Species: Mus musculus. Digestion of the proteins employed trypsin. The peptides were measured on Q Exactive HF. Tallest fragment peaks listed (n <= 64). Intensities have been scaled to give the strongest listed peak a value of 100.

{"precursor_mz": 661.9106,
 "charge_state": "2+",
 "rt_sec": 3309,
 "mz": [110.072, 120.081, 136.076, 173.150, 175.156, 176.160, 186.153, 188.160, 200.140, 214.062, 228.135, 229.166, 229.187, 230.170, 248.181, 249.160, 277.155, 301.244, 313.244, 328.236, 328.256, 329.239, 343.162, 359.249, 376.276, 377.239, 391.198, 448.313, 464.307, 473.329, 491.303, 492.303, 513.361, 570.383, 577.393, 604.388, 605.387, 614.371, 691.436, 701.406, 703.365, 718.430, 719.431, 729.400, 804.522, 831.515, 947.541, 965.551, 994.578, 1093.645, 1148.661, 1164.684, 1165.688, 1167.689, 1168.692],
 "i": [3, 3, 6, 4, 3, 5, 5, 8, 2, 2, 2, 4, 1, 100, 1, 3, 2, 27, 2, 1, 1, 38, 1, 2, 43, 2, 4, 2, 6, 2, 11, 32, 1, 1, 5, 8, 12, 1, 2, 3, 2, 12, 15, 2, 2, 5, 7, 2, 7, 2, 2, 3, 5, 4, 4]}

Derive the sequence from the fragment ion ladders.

Since the precursor at m/z 661.9106 has charge 2+, its neutral mass is 1321.807 Da.

y series | from C-terminus | start H2O + H+ (19.018):
y1 376.276: +357.258 = K(+229.16)
y2 491.303: +115.027 = D
y3 604.388: +113.085 = L/I
y4 718.430: +114.042 = N
y5 831.515: +113.085 = L/I
y6 994.578: +163.063 = Y
The gap from the last y ion to the whole peptide (MH+) is 328.24, which corresponds to V with the terminal +229.16

Beginning at a proton (1.007), read the b ions from the N-terminus:
b1 329.239: +328.232 = V with the terminal +229.16
b2 492.303: +163.064 = Y
b3 605.387: +113.084 = L/I
b4 719.431: +114.044 = N
b6 947.541: +228.110 = a gap, perhaps D + L/I, or E + V, or M + P
Remainder from the last b ion to MH+ minus water: 357.26 = K(+229.16)

This spectrum was matched to [TMT6plex]-VYINLDK[TMT6plex], which has a computed mass of 1321.801 Da. The masses do not tell L from I, so that choice is not read from the ladders.

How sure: 99%
Fragment matches: 376.276 is y1 +K[TMT6plex]; 491.303 is y2 +D; 604.388 is y3 +L; 718.430 is y4 +N; 831.515 is y5 +I; 994.578 is y6 +Y; 329.239 is b1 +[TMT6plex]-V; 492.303 is b2 +Y; 605.387 is b3 +I; 719.431 is b4 +N; 947.541 is b6 +LD; 359.249 is y1-NH3; 301.244 is a1; 464.307 is a2; 577.393 is a3; 691.436 is a4; 200.140 is internal IN-CO; 228.135 is internal IN; 249.160 is internal YI-CO; 277.155 is internal YI; 343.162 is internal NLD; 391.198 is internal YIN; 136.076 is immonium Y; 230.170 is intact tag